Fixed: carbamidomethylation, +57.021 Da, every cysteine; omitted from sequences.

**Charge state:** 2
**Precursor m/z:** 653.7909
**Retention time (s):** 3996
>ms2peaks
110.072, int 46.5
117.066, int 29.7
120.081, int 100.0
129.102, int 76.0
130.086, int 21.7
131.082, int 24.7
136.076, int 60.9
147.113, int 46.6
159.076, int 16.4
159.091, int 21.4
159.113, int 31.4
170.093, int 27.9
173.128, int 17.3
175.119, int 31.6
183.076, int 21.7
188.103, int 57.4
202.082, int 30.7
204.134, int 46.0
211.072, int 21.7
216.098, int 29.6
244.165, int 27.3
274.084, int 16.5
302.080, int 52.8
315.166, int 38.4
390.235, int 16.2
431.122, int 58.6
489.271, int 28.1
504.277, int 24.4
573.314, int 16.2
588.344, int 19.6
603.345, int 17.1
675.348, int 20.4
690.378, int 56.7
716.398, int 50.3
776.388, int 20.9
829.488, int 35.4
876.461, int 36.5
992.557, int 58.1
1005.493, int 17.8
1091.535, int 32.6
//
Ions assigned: 129.102 -> y1-H2O+; 130.086 -> y1-NH3+; 147.113 -> y1+; 159.091 -> imm W; 204.134 -> y2+; 274.084 -> a2+; 302.080 -> b2+; 390.235 -> y4+; 431.122 -> b3+; 504.277 -> y5+; 603.345 -> y6+; 690.378 -> y7+; 876.461 -> y8+; 1005.493 -> y9+
Ranking:
  [Delta:H(2)C(2)]-CDEWSVNSVGK [0.90]
Cleavages seen: 8 of 10
Protein: Serotransferrin (TF, P02787)
Protein's organism: Homo sapiens
Precursor neutral mass: 1305.567 Da
Stretches of unproven order: C1-D2, S8-V9

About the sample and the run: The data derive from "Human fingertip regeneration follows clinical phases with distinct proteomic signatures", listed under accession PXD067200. Source species: Homo sapiens. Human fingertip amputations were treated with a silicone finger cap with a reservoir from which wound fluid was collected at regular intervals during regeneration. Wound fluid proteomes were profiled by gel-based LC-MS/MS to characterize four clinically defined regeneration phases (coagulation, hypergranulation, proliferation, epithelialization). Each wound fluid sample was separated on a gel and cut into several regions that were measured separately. Sample details: material: wound fluid; clinical group: fingertip amputation wound; treatment: silicone finger cap. Digested with trypsin. Source instrument: Q Exactive HF.